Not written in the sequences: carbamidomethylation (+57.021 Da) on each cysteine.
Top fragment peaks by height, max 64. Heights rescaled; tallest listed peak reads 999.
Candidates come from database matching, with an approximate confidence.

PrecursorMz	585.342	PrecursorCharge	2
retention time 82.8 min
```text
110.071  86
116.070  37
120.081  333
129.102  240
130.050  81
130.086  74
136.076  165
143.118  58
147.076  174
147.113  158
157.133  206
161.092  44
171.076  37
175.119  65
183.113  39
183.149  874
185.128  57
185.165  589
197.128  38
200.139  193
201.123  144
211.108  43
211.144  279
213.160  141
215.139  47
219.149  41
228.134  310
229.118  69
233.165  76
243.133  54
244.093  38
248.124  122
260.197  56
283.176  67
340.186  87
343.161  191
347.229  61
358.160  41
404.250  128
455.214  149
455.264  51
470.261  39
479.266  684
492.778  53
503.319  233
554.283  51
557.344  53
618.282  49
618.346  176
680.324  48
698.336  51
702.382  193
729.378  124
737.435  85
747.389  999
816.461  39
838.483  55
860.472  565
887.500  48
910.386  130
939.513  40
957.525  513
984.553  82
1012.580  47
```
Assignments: y1 147.113, y2 260.197, y3 347.229, y4 404.250, y5 503.319, y6 618.346, y7 747.389, y8 860.472, y9 957.525, y9(2+) 479.266, b2 213.160, y1-18 129.102, y1-17 130.086, y7-18 729.378, y9-18 939.513, y9-18(2+) 470.261, a2 185.165, internal-SL-18 183.113, internal-PI-28 183.149, internal-VP 197.128, internal-SL 201.123, internal-PI 211.144, internal-IE-28 215.139, internal-IE 243.133, internal-PIE 340.186, internal-IED 358.160, internal-PIED 455.214, internal-PIEDV 554.283
Proposed peptides:
1. LVPIEDVGSLK (prob. 99%)
Chemical formula: C53H92N12O17
Calculated mass: 1168.6703 Da
Intensity explained: 66%
Protein: Neutral amino acid transporter B(0) (SLC1A5, Q95JC7)
Protein's organism: Bos taurus
Measured neutral mass: 1168.669 Da
Order taken from the database: L1-V2

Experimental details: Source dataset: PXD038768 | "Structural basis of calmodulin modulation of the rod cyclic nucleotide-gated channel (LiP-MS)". Species of origin: Bos taurus. Recorded for this sample: material: rod outer segment membranes. The proteins underwent trypsin digestion. Peptides were fragmented with HCD and the spectra were recorded on Orbitrap Exploris 480.